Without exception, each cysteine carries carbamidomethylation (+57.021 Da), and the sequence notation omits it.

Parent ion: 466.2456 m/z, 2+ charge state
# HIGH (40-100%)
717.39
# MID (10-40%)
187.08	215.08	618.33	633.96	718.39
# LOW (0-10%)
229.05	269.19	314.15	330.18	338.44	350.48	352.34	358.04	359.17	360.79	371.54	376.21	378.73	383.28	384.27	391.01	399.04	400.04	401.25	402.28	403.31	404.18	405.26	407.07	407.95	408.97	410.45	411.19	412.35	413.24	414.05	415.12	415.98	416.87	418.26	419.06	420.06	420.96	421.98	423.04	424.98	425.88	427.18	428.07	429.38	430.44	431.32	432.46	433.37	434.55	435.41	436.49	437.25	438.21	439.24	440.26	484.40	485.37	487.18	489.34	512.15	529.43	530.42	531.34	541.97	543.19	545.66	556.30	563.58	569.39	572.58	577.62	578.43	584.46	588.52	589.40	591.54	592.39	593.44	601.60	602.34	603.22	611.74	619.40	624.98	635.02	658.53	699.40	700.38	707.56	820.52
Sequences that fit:
  TIDAENIR (99%)
Modified residues: none
Elemental formula: C38H66N12O15
Theoretical neutral mass: 930.4771 Da
Mass error: -0.4 ppm
Intensity explained: 53%
Bond coverage: 4 of 7
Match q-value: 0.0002
Protein match: Vacuolar protein sorting-associated protein 54 (VPS54, Q12071)
Species: Saccharomyces cerevisiae
Measured neutral mass: 930.477 Da
Residues the ladder does not order: T1-I2, N6-R8
Assignments:
  402.28 y3
  531.34 y4
  602.34 y5
  717.39 y6
  359.17 y6^2
  215.08 b2
  330.18 b3
  401.25 b4
  384.27 y3-H2O
  187.08 a2
  403.31 y3 M+1
  603.22 y5 M+1
  718.39 y6 M+1

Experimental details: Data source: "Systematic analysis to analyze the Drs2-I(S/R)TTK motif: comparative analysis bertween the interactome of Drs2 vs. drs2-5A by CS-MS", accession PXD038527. Taxonomy: Saccharomyces cerevisiae. Sample conditions: material: cells; treatment: DSSO crosslinking 2.5 mM; extract: GFP-Trap pull-down. Protein cleavage by trypsin. Acquired on LTQ Orbitrap Velos with CID. The fragment scans are low resolution (about ±0.5 m/z).